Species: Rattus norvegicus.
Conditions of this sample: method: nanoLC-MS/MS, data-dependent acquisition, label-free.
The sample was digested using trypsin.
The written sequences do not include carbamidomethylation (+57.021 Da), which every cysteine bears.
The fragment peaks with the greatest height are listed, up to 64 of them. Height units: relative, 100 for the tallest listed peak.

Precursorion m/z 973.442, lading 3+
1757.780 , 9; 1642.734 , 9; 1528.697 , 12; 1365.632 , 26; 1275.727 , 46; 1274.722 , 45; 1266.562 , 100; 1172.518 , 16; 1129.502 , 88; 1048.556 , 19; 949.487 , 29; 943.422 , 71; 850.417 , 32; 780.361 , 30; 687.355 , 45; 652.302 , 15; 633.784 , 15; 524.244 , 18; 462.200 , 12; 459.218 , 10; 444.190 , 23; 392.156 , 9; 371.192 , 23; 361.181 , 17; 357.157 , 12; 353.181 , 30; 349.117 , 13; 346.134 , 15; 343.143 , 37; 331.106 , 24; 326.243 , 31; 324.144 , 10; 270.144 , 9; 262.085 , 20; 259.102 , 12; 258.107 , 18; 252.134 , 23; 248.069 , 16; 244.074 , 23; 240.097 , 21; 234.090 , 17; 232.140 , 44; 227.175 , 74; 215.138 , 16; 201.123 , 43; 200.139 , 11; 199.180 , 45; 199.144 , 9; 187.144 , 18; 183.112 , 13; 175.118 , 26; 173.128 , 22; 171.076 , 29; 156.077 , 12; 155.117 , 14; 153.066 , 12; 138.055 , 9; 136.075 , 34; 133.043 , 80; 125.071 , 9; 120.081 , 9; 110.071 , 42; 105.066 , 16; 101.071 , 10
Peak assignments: 1266.562 = y9, 1129.502 = y8, 133.043 = immonium C(cam), 943.422 = y7, 232.140 = y2, 201.123 = b2, 110.071 = immonium H, 343.143 = b3-H2O, 136.075 = immonium Y, 780.361 = y6, 175.118 = y1, 1365.632 = y10, 331.106 = internal SCT-H2O, 244.074 = internal CT-H2O, 444.190 = b4-H2O, 173.128 = a2, 262.085 = internal CT, 187.144 = internal TL-CO, 524.244 = y4, 361.181 = y3, 234.090 = internal CT-CO, 248.069 = internal SC, 215.138 = internal TL, 1172.518 = y19(2+), 652.302 = y5, 633.784 = y9(2+), 346.134 = internal SSGN, 349.117 = internal SCT, 183.112 = b2-H2O, 1528.697 = y11, 259.102 = internal SGN, 462.200 = b4, 101.071 = immonium Q, 324.144 = internal HW, 392.156 = internal NNY, 1642.734 = y12
Peptide call: LSCTLSSGNIENNYVHWYQQYEGR, 99%
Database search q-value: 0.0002
Observed mass: 2917.304 Da
Order not fixed by the main ion series: L1-S2, C3-T4, S6-N12